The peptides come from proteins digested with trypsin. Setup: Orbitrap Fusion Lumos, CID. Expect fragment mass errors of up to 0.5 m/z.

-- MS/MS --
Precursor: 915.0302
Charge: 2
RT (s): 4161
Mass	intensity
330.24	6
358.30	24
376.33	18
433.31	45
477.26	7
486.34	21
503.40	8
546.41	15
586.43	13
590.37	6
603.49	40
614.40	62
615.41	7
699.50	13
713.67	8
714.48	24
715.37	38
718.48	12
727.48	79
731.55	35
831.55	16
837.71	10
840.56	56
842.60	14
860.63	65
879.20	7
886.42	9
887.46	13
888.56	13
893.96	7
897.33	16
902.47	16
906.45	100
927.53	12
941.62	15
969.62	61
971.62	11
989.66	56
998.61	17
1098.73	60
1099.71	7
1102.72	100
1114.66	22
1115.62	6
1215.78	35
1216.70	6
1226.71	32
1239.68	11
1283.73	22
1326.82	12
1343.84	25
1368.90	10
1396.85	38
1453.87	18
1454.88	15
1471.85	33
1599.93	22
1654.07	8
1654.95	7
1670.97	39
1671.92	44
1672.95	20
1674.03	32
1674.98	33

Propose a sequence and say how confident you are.
[TMT6plex]-QQQILEEQGLGK[TMT6plex] (confident)

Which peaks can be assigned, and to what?
330.24: a1+, 358.30: b1+, 376.33: y1+, 433.31: y2+, 486.34: b2+, 546.41: y3+, 586.43: a3+ or y4-NH3+, 603.49: y4+, 614.40: b3+, 615.41: b3+ iso1, 699.50: a4+, 714.48: y5-NH3+, 727.48: b4+, 731.55: y5+, 840.56: b5+, 842.60: y6-H2O+, 860.63: y6+, 906.45: precursor-H2O++, 941.62: a6+, 969.62: b6+, 971.62: y7-H2O+, 989.66: y7+, 1098.73: b7+, 1099.71: b7+ iso1, 1102.72: y8+, 1215.78: y9+, 1216.70: y9+ iso1, 1226.71: b8+, 1283.73: b9+, 1326.82: y10-NH3+, 1343.84: y10+, 1396.85: b10+, 1453.87: b11+, 1471.85: y11+

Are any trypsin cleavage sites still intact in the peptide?
None were missed.

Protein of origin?
Calmodulin-regulated spectrin-associated protein 1 (CAMSAP1, Q5T5Y3), residues 1349 to 1360.

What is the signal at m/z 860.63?
m/z 860.63 represents y6+, namely the last 6 residues (EQGLGK), charge 1+.

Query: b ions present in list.
b1, b2, b3, b4, b5, b6, b7, b8, b9, b10 and b11.